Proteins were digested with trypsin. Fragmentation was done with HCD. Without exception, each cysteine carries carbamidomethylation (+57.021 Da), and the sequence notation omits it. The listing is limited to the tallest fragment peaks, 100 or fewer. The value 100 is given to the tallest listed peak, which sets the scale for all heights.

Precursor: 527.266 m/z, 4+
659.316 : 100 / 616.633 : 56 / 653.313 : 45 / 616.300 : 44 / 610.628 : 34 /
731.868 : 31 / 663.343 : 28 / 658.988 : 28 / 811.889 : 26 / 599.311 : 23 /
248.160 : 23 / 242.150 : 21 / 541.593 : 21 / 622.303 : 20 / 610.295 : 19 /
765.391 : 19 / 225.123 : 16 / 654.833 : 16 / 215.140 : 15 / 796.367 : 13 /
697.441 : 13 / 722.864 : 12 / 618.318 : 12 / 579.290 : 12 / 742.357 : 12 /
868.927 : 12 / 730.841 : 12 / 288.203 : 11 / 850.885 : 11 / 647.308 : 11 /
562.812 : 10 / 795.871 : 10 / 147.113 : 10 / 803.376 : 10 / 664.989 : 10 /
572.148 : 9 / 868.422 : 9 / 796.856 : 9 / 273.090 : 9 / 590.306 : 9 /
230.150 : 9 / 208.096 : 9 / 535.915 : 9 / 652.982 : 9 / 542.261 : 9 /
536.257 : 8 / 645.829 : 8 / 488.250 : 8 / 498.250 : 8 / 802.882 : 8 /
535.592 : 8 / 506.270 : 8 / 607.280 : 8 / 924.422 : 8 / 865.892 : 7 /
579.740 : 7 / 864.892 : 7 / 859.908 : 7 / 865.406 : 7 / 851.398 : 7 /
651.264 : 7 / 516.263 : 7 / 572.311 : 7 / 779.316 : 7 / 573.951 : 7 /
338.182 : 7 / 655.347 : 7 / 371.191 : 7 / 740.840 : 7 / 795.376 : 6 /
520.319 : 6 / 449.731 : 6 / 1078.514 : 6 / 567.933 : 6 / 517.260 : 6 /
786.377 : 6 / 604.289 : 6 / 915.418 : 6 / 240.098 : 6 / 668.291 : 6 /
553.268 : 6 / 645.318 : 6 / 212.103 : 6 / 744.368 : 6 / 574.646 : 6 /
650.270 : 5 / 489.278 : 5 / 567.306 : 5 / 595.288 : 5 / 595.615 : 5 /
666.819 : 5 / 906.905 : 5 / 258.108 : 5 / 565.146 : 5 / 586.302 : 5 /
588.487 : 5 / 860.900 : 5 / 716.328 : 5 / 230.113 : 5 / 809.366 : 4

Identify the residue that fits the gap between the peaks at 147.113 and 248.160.
The observed gap, 101.047, agrees with the residue mass of threonine (T), 101.048.

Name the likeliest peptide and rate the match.
LQELCHQWLRPEMHTK 99%

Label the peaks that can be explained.
| m/z | ion |
|---|---|
| 147.113 | y1 |
| 225.123 | b2-NH3 |
| 230.150 | y2-H2O |
| 242.150 | b2 |
| 248.160 | y2 |
| 371.191 | b3 |
| 449.731 | y7^2 |
| 488.250 | y11^3 |
| 498.250 | y4-H2O |
| 506.270 | y8^2 |
| 516.263 | y4 |
| 541.593 | y12^3 |
| 579.290 | y13^3 |
| 590.306 | y9-H2O^2 |
| 599.311 | y9^2 |
| 622.303 | y14^3 |
| 654.833 | y10-NH3^2 |
| 663.343 | y10^2 |
| 664.989 | y15^3 |
| 722.864 | b11-NH3^2 |
| 731.868 | y11^2 |
| 742.357 | y6 |
| 802.882 | y12-H2O^2 |
| 803.376 | y12-NH3^2 |
| 811.889 | y12^2 |
| 859.908 | y13-NH3^2 |
| 868.422 | y13^2 |
| 868.927 | y13^2 iso1 |

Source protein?
Zinc finger and SCAN domain-containing protein 23 (ZSCAN23, Q3MJ62), residues 69 to 84.